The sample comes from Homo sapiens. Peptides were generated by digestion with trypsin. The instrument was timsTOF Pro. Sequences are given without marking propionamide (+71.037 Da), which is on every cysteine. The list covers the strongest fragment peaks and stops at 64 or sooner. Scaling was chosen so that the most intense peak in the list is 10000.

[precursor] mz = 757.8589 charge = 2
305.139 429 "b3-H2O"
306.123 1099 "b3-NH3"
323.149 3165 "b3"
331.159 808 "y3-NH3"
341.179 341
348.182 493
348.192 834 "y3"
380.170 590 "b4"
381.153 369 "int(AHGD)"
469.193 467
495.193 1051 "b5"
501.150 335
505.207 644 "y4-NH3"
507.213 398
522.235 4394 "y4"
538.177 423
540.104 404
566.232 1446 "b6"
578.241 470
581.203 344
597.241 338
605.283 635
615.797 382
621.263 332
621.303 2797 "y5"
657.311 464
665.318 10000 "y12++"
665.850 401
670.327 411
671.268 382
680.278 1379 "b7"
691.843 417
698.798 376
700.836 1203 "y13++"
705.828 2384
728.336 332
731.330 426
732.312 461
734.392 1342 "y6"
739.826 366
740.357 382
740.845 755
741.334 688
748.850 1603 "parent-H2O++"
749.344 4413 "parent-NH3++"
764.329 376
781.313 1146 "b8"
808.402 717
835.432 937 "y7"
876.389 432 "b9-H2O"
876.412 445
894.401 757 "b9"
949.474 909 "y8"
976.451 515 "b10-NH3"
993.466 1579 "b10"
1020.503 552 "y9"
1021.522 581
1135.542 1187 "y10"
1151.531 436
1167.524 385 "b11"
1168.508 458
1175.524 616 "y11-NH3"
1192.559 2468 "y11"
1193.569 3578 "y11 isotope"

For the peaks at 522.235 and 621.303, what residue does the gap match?
Gap 99.068: valine (V), residue mass 99.068.

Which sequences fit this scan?
NAHGDANTIVCNSK - firm